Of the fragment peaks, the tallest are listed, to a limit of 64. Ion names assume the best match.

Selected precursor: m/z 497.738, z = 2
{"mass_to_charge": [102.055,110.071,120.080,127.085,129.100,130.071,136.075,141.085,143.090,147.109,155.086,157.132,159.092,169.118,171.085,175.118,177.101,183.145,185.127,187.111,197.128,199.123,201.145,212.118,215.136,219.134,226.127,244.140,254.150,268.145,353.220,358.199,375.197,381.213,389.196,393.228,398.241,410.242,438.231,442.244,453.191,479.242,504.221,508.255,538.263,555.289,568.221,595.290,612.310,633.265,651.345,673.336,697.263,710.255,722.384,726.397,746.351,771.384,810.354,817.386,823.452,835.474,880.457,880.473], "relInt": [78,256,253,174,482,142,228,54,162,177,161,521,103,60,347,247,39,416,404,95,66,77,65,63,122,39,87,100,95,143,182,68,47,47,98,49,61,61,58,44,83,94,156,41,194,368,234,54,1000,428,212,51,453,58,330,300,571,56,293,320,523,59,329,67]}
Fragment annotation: 175.12 y1; 453.19 y3; 568.22 y4; 697.26 y5; 810.35 y6; 185.13 b2; 389.20 y3-CH4SO; 504.22 y4-CH4SO; 633.27 y5-CH4SO; 746.35 y6-CH4SO; 817.39 y7-CH4SO; 157.13 a2; 102.06 E immonium
Rank 1: LAIEDM[+15.9949]MR (prob. 50%) / LAIEDMM[+15.9949]R (prob. 50%)
Neutral mass: 993.461 Da

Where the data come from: The proteins had been digested by trypsin.